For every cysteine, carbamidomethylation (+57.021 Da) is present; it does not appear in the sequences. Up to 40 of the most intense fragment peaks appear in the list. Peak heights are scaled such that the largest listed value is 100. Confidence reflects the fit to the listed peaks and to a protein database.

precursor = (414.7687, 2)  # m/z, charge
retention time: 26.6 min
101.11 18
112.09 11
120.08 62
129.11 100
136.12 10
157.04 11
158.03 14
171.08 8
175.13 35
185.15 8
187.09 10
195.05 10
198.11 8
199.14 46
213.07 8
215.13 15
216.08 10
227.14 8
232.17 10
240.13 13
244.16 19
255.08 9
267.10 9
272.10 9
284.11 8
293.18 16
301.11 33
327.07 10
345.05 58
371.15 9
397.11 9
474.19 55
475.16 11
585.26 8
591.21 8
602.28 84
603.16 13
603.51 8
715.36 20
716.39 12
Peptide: IIKEIGR
ID confidence: near certain
Other contenders: none
Calculated mass: 827.5229 Da; Mass error: -0.0 ppm; Intensity explained: 48%; Bonds covered: 6 of 6; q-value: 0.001; Protein: Uncharacterized protein YbiB (ybiB, P30177); Location: 6-12; Observed mass: 827.523 Da; Order not fixed by the main ion series: none
Peak labels: y5 602.28, y3 345.05, y4 474.19, a2 199.14, y1 175.13, y6 715.36, y1-NH3 158.03, y5 isotope 603.16, y6 isotope 716.39, y1-H2O 157.04, y4 isotope 475.16, y3-H2O or a3 327.07, y2 232.17, y5-NH3 585.26, b2 227.14

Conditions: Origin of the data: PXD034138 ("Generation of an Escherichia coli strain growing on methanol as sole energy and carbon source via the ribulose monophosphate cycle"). Sample source (organism): Escherichia coli. The study compares the proteome of an ancestral methanol-dependent Escherichia coli strain (BW25113 ΔfrmA ΔtpiA expressing mdh, hps and phi) grown on methanol plus pyruvate with that of an evolved synthetic methylotroph grown on methanol alone. Five biological replicate cultures per strain were harvested at mid-exponential phase and analysed by label-free proteomics. The sample: material: cells. The enzyme used for digestion was trypsin. Acquisition instrument: Orbitrap Fusion Lumos. Fragment m/z values are accurate only to about 0.5.